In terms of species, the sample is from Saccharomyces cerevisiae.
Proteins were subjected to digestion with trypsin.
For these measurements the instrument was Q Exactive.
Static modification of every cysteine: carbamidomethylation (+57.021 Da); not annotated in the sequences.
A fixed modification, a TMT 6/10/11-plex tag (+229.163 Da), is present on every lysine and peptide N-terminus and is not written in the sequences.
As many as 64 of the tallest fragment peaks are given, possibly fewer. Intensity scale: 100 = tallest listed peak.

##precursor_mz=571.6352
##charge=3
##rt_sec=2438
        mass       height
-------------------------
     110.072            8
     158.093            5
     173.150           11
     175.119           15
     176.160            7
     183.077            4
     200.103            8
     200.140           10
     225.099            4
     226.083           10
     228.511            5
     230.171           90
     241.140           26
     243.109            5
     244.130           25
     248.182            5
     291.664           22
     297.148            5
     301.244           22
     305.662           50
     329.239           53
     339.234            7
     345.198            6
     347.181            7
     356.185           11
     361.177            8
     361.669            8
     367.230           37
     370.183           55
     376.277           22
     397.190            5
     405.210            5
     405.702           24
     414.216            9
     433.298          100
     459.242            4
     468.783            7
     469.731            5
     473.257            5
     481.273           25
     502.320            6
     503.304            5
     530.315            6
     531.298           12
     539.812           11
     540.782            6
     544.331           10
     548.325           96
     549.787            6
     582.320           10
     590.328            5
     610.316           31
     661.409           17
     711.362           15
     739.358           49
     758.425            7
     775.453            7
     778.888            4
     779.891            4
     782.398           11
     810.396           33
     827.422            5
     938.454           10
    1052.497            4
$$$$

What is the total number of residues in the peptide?
11 amino acid residues.

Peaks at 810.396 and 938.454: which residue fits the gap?
The distance between the peaks is 128.058, which fits the residue mass of glutamine (Q), 128.059.

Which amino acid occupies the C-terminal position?
K, lysine.

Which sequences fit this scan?
HNEEAQNLN[+0.9840]GK 99%

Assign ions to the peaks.
y1 +K 376.277 | y2 +G 433.298 | y3 +N[+0.9840] 548.325 | y4 +L 661.409 | y5 +N 775.453 | b1 +H 367.230 | b2 +N 481.273 | b2^2 241.140 | b3 +E 610.316 | b3^2 305.662 | b4 +E 739.358 | b4^2 370.183 | b5 +A 810.396 | b5^2 405.702 | b6 +Q 938.454 | b6^2 469.731 | b7 +N 1052.497 | y3-18 530.315 | y3-17 531.298 | y5-17 758.425 | b3-17^2 297.148 | b4-18^2 361.177 | b4-17^2 361.669 | b5-17^2 397.190 | a1 339.234 | a3 582.320 | a4 711.362 | a5 782.398 | AQ internal 200.103 | QN internal 243.109 | immonium H 110.072 | intact tag 230.171

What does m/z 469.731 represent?
The peak at m/z 469.731 is b6^2: the first 6 residues (HNEEAQ), charge 2+.

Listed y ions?
y1, y2, y3, y4 and y5.

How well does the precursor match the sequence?
m/z (calc) = 571.6371; error = -3.3 ppm.

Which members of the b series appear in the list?
b1, b2, b3, b4, b5, b6 and b7.